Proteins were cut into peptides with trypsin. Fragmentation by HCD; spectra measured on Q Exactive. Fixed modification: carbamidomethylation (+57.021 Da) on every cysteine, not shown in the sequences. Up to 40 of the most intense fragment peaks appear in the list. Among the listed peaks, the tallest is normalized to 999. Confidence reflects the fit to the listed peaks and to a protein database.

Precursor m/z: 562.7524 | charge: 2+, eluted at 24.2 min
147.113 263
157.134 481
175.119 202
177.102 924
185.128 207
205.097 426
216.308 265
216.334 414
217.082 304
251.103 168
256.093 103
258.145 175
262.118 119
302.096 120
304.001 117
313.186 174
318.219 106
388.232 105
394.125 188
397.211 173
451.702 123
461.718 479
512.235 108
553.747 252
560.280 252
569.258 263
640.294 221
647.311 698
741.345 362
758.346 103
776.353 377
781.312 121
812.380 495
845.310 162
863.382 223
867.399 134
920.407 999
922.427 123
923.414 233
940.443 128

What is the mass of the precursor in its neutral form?
M = (m/z − 1.00728) × 2 = 1123.490 Da.

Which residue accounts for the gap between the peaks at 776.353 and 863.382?
Spacing 87.029 -> serine (S), residue mass 87.032.

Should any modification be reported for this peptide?
No.

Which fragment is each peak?
y1 at 175.12 | y3 at 388.23 | y5 at 560.28 | y6 at 647.31 | y7 at 776.35 | y8 at 863.38 | y9 at 920.41 | b2 at 205.10 | b3 at 262.12 | y7-H2O at 758.35 | y9-H2O 2+ at 451.70 | a2 at 177.10 | precursor-H2O 2+ at 553.75 | internal SE at 217.08

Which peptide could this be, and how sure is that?
GFGSESGDNVR (prob. 99%)

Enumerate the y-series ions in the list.
y1, y3, y5, y6, y7, y8 and y9.

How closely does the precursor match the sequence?
A theoretical m/z of 562.7520 puts the error at +0.7 ppm.